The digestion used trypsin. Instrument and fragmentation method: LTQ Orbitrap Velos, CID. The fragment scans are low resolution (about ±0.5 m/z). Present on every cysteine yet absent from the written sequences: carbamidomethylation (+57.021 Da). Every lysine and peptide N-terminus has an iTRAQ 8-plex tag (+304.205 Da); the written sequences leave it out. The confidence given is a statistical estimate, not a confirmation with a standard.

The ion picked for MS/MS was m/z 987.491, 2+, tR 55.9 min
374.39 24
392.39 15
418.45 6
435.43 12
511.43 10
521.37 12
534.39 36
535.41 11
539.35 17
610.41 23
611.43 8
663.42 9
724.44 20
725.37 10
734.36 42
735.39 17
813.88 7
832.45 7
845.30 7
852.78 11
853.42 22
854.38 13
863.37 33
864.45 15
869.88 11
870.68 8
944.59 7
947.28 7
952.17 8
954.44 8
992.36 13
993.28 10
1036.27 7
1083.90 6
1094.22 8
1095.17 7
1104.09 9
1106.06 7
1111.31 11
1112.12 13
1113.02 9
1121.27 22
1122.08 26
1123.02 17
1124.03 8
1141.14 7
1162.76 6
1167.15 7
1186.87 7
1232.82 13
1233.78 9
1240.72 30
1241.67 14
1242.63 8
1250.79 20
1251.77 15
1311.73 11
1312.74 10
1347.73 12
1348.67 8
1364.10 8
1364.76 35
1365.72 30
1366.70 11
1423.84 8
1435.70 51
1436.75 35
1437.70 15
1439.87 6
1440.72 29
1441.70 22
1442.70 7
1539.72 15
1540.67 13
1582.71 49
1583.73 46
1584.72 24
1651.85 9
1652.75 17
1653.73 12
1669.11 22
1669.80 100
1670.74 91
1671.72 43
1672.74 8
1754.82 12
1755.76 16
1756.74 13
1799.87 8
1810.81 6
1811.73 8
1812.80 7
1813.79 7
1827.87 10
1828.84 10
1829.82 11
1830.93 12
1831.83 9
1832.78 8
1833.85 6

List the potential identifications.
SFANEEEEAEVFLR
Match probability: 99%

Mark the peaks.
b_1	392.39
y_3-NH3	418.45
y_3	435.43
a_2	511.43
b_2-H2O	521.37
y_4	534.39
y_4 M+1	535.41
b_2	539.35
b_3	610.41
b_3 M+1	611.43
y_5	663.42
b_4	724.44
b_4 M+1	725.37
y_6	734.36
y_6 M+1	735.39
b_5	853.42
b_5 M+1	854.38
y_7	863.37
y_7 M+1	864.45
a_6	954.44
y_8	992.36
y_8 M+1	993.28
b_8	1240.72
b_8 M+1	1241.67
y_10	1250.79
y_10 M+1	1251.77
b_9	1311.73
b_9 M+1	1312.74
y_11-NH3	1347.73
y_11-NH3 M+1	1348.67
y_11	1364.76
y_11 M+1	1365.72
b_10-NH3	1423.84
y_12	1435.70
y_12 M+1	1436.75
b_10	1440.72
b_10 M+1	1441.70
b_11	1539.72
b_11 M+1	1540.67
y_13	1582.71
y_13 M+1	1583.73
b_12-NH3	1669.80
b_12-NH3 M+1	1670.74
b_13	1799.87

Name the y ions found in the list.
y3, y4, y5, y6, y7, y8, y10, y11, y12 and y13.

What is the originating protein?
ABC-type oligopeptide transporter ABCB9 (Abcb9, Q9QYJ4, Rattus norvegicus), residues 376 to 389.

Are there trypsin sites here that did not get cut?
None.

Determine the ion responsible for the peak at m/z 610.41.
m/z 610.41 is identified as b_3, representing the first 3 residues (SFA), charge 1+.